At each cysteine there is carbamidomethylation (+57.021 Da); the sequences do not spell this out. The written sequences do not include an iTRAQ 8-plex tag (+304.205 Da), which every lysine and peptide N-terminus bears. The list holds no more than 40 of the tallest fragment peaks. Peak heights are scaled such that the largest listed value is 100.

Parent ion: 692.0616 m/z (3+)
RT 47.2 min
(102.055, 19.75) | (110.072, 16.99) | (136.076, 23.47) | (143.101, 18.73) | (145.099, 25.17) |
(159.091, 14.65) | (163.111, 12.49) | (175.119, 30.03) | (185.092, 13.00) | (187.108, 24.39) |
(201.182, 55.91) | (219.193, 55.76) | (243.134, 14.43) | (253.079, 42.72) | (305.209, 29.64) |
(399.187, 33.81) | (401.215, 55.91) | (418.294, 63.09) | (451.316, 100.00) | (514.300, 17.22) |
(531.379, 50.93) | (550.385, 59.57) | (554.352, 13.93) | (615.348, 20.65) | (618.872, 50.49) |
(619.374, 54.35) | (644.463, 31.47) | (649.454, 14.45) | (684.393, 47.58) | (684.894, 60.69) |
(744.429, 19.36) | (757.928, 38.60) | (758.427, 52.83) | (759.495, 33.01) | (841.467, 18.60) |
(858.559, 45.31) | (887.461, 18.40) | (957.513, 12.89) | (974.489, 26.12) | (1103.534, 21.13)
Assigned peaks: 102.055 E immonium, 175.119 y1, 401.215 y3, 418.294 b1, 514.300 y4, 531.379 b2, 615.348 y5, 644.463 b3, 759.495 b4, 858.559 b5, 887.461 y8, 974.489 y9, 1103.534 y10
Putative IDs: {"IIIN[Deamidated]VIESGSQTLPER": 0.99}
Modifications: deamidation on N4 | Elemental formula: C84[13C]7H156N23[15N]O30 | Calculated monoisotopic mass: 2073.1624 Da | Bonds covered: 12 of 15 | Precursor neutral mass: 2073.163 Da | Order not shown by the fragments: G9-Q11, P14-E15

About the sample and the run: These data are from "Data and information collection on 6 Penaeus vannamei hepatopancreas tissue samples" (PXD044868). The specimen is from Penaeus vannamei. Sample details: material: hepatopancreas; treatment: white spot syndrome virus infection; time: 12 h post infection. Proteins were subjected to digestion with trypsin. For these measurements the instrument was Q Exactive HF.